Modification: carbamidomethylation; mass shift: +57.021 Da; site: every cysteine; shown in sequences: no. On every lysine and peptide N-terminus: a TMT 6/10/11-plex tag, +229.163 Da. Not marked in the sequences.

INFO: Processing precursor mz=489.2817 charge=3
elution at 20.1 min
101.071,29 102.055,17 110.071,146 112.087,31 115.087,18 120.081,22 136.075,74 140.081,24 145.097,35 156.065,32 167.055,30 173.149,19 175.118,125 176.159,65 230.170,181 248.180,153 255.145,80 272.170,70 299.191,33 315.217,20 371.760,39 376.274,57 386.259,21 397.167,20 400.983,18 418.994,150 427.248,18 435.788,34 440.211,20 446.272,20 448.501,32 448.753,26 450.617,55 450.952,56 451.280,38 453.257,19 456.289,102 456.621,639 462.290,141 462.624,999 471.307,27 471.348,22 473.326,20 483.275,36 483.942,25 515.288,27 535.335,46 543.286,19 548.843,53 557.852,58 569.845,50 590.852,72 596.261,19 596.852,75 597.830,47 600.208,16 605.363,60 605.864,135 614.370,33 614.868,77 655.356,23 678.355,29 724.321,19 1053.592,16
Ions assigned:
| m/z | ion |
|---|---|
| 175.118 | y1 +R |
| 272.170 | y2 +P |
| 315.217 | y3(2+) +K |
| 371.760 | y4(2+) +L |
| 435.788 | y5(2+) +Q |
| 471.307 | y6(2+) +A |
| 535.335 | y7(2+) +Q |
| 397.167 | b1 +S[+79.9663] |
| 596.261 | b3 +QA |
| 724.321 | b4 +Q |
| 597.830 | b6(2+) +LK |
| 255.145 | y2-NH3 |
| 427.248 | b2-H3PO4 |
| 548.843 | b6-H3PO4(2+) |
| 456.621 | precursor-H3PO4(3+) |
| 483.275 | precursor-H2O(3+) |
| 101.071 | Imm-Q |
| 112.087 | Imm-R-NH3 |
| 230.170 | cleaved tag |
Top hit: S[+79.9663]QAQLKPR (confident, 99%)
PTMs: phosphorylation on S1 | Formula: C55[13C]8H111N16[15N]2O19P | Monoisotopic mass: 1464.8220 Da | Cleavages seen: 7 of 7 | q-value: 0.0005 | Protein match: Eukaryotic translation initiation factor 3 subunit D (eif3d, Q6TH15) | Taxon: Danio rerio | Residues the ladder does not order: none

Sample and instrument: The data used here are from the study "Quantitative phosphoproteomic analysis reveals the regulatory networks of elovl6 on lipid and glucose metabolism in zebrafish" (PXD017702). Organism(s): Danio rerio. Conditions of this sample: material: liver; extract: IMAC phosphopeptide enrichment; tmt mix: wild type and elovl6 knockout livers. Peptides were produced with trypsin as the protease. Spectra were recorded on Q Exactive Plus using HCD fragmentation.